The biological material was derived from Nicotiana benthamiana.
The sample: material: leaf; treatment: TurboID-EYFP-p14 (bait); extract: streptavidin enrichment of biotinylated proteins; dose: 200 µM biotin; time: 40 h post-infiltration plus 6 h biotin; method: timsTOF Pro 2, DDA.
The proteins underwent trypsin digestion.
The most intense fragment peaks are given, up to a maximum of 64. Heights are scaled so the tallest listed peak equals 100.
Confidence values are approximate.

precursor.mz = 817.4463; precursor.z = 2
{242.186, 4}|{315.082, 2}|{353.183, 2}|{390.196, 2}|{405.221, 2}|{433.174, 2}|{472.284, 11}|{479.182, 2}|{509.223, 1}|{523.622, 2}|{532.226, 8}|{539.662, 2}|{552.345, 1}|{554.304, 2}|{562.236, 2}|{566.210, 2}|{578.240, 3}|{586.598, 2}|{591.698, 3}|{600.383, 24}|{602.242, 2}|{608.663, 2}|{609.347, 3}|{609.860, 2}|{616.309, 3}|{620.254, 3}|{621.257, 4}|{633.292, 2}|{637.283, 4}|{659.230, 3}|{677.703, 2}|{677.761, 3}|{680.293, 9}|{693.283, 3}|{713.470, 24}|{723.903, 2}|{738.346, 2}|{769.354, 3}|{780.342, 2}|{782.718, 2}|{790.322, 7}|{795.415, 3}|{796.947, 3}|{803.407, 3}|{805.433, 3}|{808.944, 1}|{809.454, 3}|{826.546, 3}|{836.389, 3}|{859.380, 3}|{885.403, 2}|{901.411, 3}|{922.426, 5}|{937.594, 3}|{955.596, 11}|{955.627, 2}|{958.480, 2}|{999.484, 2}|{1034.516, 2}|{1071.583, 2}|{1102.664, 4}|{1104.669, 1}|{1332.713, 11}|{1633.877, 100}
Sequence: TSIDDFEIIKPISR (prob. 99%)
Formula: C73H120N18O24
Theoretical neutral mass: 1632.8723 Da
Mass error: +3.5 ppm
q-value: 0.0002
Neutral mass: 1632.878 Da
Assignments: 472.284 is y4, 600.383 is y5, 713.470 is y6, 826.546 is y7, 955.596 is y8, 1102.664 is y9, 609.347 is y10²⁺, 1332.713 is y11, 532.226 is b5, 1034.516 is b9, 937.594 is y8-H2O, 790.322 is b7-H2O, 808.944 is precursor-NH3²⁺, 1633.877 is precursor